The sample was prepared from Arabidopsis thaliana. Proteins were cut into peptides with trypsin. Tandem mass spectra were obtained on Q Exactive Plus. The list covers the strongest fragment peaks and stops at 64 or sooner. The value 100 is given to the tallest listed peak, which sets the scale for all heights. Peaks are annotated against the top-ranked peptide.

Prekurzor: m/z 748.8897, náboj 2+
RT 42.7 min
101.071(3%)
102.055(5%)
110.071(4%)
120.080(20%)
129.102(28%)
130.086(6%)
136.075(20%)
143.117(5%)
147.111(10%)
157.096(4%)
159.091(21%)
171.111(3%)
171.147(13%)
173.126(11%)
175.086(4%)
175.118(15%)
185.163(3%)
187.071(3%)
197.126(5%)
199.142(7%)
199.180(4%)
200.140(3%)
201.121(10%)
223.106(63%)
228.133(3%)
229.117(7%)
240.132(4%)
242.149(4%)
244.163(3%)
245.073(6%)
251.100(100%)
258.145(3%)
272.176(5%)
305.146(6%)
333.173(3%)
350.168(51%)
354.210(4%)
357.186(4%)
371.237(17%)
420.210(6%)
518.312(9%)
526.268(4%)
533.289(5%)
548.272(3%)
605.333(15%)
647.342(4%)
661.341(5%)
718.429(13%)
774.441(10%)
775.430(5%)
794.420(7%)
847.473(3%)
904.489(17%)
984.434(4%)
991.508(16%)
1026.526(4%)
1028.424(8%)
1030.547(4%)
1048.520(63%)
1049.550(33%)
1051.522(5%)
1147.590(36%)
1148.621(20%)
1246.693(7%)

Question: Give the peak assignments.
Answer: 175.12 = y1 +R | 371.24 = y3 +PV | 518.31 = y4 +F | 605.33 = y5 +S | 718.43 = y6 +L | 847.47 = y7 +E | 904.49 = y8 +G | 991.51 = y9 +S | 1048.52 = y10 +G | 1147.59 = y11 +V | 1246.69 = y12 +V | 251.10 = b2 +SY | 350.17 = b3 +V | 354.21 = y3-NH3 | 1030.55 = y10-H2O | 223.11 = a2 | 129.10 = VG-CO internal | 157.10 = VG internal | 171.15 = VV-CO internal | 173.13 = LS-CO internal | 187.07 = GE internal | 197.13 = PV internal | 199.14 = VV internal | 201.12 = LS internal | 102.06 = immonium E | 120.08 = immonium F | 136.08 = immonium Y

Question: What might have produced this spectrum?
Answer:
#1 SYVVGSGELSFPVR, probability 99%

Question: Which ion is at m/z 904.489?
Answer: The peak at m/z 904.489 is the ion y8, which here means the last 8 residues (GELSFPVR), charge 1+.

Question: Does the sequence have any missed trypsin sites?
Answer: No site was missed.